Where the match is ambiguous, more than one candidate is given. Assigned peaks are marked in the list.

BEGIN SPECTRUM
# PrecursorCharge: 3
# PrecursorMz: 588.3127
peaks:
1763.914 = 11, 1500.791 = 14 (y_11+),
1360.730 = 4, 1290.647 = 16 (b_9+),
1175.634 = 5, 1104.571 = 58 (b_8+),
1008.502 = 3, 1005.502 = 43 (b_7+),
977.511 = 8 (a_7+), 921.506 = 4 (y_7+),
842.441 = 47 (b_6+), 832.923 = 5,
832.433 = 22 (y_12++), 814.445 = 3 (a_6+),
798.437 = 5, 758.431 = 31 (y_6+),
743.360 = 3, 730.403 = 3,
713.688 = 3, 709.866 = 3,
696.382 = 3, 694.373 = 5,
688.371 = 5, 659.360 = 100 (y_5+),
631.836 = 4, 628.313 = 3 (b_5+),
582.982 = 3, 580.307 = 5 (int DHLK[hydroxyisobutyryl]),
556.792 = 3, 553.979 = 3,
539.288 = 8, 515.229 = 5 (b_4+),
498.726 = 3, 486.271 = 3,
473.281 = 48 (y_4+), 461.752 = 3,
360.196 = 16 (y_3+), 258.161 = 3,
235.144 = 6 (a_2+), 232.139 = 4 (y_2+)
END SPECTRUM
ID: VYDHLK[hydroxyisobutyryl]YVWLQGR (90%)
PTMs: hydroxyisobutyrylation on K6; Calculated mass: 1761.9202 Da; Error: -2.2 ppm; Matched intensity: 82%; Protein match: N-acylglucosamine 2-epimerase (Renbp, P82343); Location: 48-60; Order taken from the database: D3-H4, G12-R13

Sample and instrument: Organism(s): Mus musculus. Proteins were subjected to digestion with trypsin. Acquisition instrument: timsTOF Pro. The peak lists were processed by MaxQuant, which moves fragments of known charge to their 1+ m/z.